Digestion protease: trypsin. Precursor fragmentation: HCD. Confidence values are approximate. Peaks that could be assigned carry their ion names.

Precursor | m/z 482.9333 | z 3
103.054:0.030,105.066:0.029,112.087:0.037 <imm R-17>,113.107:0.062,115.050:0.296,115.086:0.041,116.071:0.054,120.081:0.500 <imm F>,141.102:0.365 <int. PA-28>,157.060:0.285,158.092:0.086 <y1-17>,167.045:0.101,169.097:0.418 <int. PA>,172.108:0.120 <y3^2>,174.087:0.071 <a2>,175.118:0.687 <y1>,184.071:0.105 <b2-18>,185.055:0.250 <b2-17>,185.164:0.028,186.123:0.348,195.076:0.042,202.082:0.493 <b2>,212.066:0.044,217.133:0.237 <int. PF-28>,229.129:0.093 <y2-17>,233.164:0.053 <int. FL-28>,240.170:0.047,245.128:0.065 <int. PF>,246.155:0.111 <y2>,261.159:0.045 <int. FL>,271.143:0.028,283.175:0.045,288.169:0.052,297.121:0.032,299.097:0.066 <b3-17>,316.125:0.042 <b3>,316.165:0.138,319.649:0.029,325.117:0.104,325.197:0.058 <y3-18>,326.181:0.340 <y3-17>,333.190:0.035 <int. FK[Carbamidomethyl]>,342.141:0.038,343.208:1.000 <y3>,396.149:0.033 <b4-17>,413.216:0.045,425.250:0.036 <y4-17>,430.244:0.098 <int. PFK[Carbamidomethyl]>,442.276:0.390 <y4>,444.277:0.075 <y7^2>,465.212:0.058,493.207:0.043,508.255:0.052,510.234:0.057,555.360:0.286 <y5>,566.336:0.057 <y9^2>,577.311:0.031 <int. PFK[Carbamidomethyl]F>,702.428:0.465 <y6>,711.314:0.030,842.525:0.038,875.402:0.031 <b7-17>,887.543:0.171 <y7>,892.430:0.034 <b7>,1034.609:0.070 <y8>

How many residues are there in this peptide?
The peptide is 12 residues long.

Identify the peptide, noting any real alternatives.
{"SNNPFK[Carbamidomethyl]FLVPAR": "90%"}

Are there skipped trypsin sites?
No missed cleavages.